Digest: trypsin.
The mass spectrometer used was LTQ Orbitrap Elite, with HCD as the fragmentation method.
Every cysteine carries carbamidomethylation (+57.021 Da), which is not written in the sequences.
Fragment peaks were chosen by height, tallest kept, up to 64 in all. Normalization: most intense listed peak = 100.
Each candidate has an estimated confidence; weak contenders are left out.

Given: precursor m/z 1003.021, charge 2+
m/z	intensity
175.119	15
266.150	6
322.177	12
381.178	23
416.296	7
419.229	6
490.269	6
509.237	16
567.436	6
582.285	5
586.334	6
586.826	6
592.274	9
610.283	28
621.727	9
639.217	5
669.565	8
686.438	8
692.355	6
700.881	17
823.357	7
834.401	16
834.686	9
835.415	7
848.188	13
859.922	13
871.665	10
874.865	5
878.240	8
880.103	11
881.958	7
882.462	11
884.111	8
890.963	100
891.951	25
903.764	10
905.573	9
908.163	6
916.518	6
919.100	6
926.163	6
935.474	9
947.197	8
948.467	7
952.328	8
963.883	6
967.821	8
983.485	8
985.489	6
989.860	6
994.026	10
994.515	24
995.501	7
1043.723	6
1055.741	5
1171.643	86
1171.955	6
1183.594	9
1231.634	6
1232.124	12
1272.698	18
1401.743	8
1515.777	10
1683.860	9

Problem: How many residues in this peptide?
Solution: Residues: 20.

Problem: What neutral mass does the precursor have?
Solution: Neutral mass = 2 × (m/z − 1.00728) = 2004.027 Da.

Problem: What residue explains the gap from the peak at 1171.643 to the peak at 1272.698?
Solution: The two peaks differ by 101.055; this matches threonine (T), residue mass 101.048.

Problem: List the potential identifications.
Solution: (-17.03)-QLPPADQTPASTEGGGVLKR - 99%

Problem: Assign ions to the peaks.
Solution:
175.119 → y1+
416.296 → y3+
686.438 → y7+
916.518 → y9+
1171.643 → y12+
586.334 → y12++
1272.698 → y13+
700.881 → y14++
1515.777 → y15+
1683.860 → y17+
890.963 → y18++
322.177 → b3+
419.229 → b4+
490.269 → b5+
834.401 → b8+
692.355 → y14-NH3++
881.958 → y18-H2O++
882.462 → y18-NH3++
994.026 → precursor-H2O++
994.515 → precursor-NH3++
266.150 → int. PPA
381.178 → int. PPAD
509.237 → int. PPADQ
610.283 → int. PPADQT

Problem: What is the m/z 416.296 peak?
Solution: m/z 416.296 is labelled y3+, which refers to the last 3 residues (LKR), charge 1+.

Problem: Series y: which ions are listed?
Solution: y1, y3, y7, y9, y12, y13, y14, y15, y17 and y18.

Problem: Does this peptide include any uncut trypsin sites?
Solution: Yes, 1; the enzyme did not cut after K19.